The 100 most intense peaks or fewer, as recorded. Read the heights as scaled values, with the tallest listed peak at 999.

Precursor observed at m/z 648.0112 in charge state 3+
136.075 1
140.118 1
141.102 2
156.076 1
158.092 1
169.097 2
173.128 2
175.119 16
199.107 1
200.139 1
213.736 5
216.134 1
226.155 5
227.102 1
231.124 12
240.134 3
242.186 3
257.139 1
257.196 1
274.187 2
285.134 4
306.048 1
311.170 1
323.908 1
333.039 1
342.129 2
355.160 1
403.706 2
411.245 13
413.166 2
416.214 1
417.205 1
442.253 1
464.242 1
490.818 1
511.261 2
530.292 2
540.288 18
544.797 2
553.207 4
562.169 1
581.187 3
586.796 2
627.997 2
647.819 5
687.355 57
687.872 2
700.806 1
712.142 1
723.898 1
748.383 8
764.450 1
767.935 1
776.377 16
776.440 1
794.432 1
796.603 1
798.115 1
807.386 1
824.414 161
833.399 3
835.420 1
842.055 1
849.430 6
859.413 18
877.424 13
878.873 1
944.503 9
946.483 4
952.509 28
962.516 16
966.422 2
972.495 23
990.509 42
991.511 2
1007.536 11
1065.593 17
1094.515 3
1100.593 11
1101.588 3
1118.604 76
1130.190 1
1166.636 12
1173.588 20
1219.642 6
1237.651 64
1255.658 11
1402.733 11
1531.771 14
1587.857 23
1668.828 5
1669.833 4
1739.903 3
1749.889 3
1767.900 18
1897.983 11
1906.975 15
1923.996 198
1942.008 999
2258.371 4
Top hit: [Gln->pyro-Glu]-QKDRQHTLKHFEHVR
Assignment confidence: 99%
Molecular formula: C85H132N30O23 | Precursor mass error: +1.9 ppm | Share of listed intensity explained: 82% | Bond coverage: 12 of 14 | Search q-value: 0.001 | Protein match: Amyloid-beta precursor protein (APP, P05067) | Location: 502-516 | Measured neutral mass: 1941.012 Da | Order taken from the database: Q1-K2, Q5-H6
Ion assignments: [(158.092, "y1-NH3"), (175.119, "y1"), (240.134, "b2"), (274.187, "y2"), (355.160, "b3"), (403.706, "y6-H2O²⁺"), (411.245, "y3"), (511.261, "b4"), (540.288, "y4"), (687.355, "y5"), (748.383, "a6"), (776.377, "b6"), (794.432, "y12²⁺"), (807.386, "y6-NH3"), (824.414, "y6"), (849.430, "a7"), (859.413, "b7-H2O"), (877.424, "b7"), (952.509, "y7"), (962.516, "a8"), (972.495, "b8-H2O"), (990.509, "b8"), (991.511, "b8 M+1"), (1065.593, "y8"), (1100.593, "b9-H2O"), (1101.588, "b9-H2O M+1"), (1118.604, "b9"), (1166.636, "y9"), (1237.651, "b10-H2O"), (1255.658, "b10"), (1402.733, "b11"), (1531.771, "b12"), (1587.857, "y12"), (1668.828, "b13"), (1669.833, "b13 M+1"), (1739.903, "a14"), (1749.889, "b14-H2O"), (1767.900, "b14"), (1942.008, "p")]

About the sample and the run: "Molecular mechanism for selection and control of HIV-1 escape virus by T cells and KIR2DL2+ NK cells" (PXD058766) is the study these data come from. The study covers Homo sapiens and Human immunodeficiency virus 1. Sample conditions: strain: CD4.221-C*12:02; material: B lymphoblastoid cells; treatment: HIV-1 NL4-3 infection; genotype: virus wild type; time: 3 days post infection; extract: HLA class I peptides (W6/32 immunoprecipitation); fraction: odd fraction pool. These peptides were analyzed without prior protease digestion. For these measurements the instrument was Q Exactive HF.